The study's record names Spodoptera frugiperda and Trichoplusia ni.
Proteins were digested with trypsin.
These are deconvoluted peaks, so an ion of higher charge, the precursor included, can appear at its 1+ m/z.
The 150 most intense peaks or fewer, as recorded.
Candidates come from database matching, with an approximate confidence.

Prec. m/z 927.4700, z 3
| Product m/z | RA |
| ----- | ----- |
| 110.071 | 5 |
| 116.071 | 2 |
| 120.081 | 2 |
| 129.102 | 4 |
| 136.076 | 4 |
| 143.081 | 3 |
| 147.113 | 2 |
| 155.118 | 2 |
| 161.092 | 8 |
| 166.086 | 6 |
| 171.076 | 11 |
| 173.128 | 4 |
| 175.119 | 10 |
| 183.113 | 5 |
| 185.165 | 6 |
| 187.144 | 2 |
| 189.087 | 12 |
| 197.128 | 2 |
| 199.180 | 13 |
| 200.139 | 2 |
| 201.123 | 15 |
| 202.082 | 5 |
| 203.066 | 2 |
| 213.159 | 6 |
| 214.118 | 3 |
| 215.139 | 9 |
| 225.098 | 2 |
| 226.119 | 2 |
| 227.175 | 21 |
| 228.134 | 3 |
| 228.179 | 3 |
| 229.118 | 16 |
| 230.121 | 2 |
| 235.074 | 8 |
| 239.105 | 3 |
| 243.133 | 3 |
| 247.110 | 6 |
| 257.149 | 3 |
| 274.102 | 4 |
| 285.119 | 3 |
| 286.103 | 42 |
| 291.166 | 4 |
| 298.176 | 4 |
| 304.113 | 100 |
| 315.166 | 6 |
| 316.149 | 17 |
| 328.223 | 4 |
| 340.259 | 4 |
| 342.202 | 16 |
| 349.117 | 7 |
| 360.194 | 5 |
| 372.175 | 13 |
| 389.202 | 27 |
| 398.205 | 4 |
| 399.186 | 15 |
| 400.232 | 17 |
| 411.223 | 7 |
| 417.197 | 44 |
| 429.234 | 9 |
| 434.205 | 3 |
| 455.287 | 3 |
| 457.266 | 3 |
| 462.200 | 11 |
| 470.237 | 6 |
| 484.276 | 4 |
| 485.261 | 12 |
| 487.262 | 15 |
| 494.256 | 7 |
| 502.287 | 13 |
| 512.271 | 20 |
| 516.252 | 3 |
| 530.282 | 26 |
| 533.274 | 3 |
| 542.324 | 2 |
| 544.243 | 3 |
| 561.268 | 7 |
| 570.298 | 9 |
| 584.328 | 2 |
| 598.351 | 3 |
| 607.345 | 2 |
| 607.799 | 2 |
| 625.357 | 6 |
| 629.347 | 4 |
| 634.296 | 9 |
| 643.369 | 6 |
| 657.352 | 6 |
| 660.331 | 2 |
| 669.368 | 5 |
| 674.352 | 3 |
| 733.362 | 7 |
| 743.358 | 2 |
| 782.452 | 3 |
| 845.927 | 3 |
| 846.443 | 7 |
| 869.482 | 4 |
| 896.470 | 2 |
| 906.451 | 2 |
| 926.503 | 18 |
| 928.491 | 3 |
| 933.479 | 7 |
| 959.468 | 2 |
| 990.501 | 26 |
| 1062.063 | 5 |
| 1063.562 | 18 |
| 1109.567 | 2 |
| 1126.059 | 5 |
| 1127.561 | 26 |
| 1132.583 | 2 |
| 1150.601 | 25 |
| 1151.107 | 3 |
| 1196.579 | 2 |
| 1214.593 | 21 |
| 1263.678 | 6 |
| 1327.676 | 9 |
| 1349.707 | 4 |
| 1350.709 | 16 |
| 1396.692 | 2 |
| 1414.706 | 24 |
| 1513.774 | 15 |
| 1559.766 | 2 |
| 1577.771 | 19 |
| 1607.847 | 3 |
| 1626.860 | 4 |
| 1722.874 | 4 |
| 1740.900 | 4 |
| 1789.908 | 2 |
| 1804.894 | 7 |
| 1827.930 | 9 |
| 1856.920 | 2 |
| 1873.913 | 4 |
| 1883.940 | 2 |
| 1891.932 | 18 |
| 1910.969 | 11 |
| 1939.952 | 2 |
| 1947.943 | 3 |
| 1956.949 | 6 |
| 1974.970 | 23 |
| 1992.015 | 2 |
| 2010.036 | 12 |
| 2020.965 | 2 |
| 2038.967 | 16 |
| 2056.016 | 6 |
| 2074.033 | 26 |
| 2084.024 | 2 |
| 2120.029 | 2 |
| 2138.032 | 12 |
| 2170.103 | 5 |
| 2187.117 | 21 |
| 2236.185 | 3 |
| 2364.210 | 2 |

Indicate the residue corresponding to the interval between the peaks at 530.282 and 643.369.
With a residue mass of 113.084, leucine or isoleucine (L/I) matches the gap of 113.087.

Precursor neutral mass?
The expression (m/z − 1.00728) × 3 evaluates to 2779.388 Da.

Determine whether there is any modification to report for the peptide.
Yes (oxidation on M8 and oxidation on M21).

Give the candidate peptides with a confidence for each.
- TSDLLLVM[Oxidation]SNLYSLSHGSLVM[Oxidation]SPQR [0.99]

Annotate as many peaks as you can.
immonium H at 110.071 | immonium Y at 136.076 | a2 at 161.092 | b2-H2O at 171.076 | internal SL-CO at 173.128 | y1 at 175.119 | internal SL-H2O at 183.113 | internal LV-CO at 185.165 | b2 at 189.087 | internal LL-CO at 199.180 | internal NL-CO at 200.139 | internal SL at 201.123 | internal SN at 202.082 | internal SD at 203.066 | internal LV at 213.159 | internal SH at 225.098 | internal PQ at 226.119 | internal LL at 227.175 | internal NL at 228.134 | internal LL 13C at 228.179 | internal DL at 229.118 | internal DL 13C at 230.121 | internal M[Oxidation]S at 235.074 | internal VM[Oxidation] at 247.110 | b3-H2O at 286.103 | b3 at 304.113 | internal SNL at 315.166 | internal SDL at 316.149 | internal LLL at 340.259 | internal DLL at 342.202 | internal M[Oxidation]SN at 349.117 | internal LVM[Oxidation] at 360.194 | a4 at 389.202 | b4-H2O at 399.186 | y3 at 400.232 | b4 at 417.197 | internal SDLL at 429.234 | internal DLLL at 455.287 | internal M[Oxidation]SNL at 462.200 | y4-NH3 at 470.237 | y4 at 487.262 | a5 at 502.287 | b5-H2O at 512.271 | b5 at 530.282 | y5-CH4SO at 570.298 | y11++ at 607.799 | b6-H2O at 625.357 | y5 at 634.296 | b6 at 643.369 | y6-CH4SO at 669.368 | y6 at 733.362 | y7-CH4SO at 782.452 | y15++ at 845.927 | y7 at 846.443 | y8-CH4SO at 869.482 | y9-CH4SO at 926.503 | y8 at 933.479 | b18-NH3++ at 959.468 | y9 at 990.501 | y10-CH4SO at 1063.562 | y20++ at 1126.059 | y10 at 1127.561 | y11-CH4SO at 1150.601 | y11-H2O at 1196.579 | y11 at 1214.593 | y12-CH4SO at 1263.678 | y12 at 1327.676 | y13-CH4SO at 1350.709 | y13-H2O at 1396.692 | y13 at 1414.706 | y14-CH4SO at 1513.774 | y14-H2O at 1559.766 | y14 at 1577.771 | y15-CH4SO at 1626.860 | y16-CH4SO at 1740.900 | y16 at 1804.894 | y17-CH4SO at 1827.930 | y17-H2O at 1873.913 | y17 at 1891.932 | y18-CH4SO at 1974.970 | y18-H2O at 2020.965 | y18 at 2038.967 | y19-CH4SO at 2074.033 | y19-H2O at 2120.029 | y19 at 2138.032 | y20-CH4SO at 2187.117 | y21 at 2364.210

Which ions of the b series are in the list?
b2, b3, b4, b5 and b6.

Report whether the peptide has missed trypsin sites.
No, none.

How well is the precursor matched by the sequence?
Computed m/z 927.4701, giving -0.1 ppm error.

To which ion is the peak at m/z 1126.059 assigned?
The signal at m/z 1126.059 corresponds to y20++, namely the last 20 residues (LVMSNLYSLSHGSLVMSPQR), charge 2+.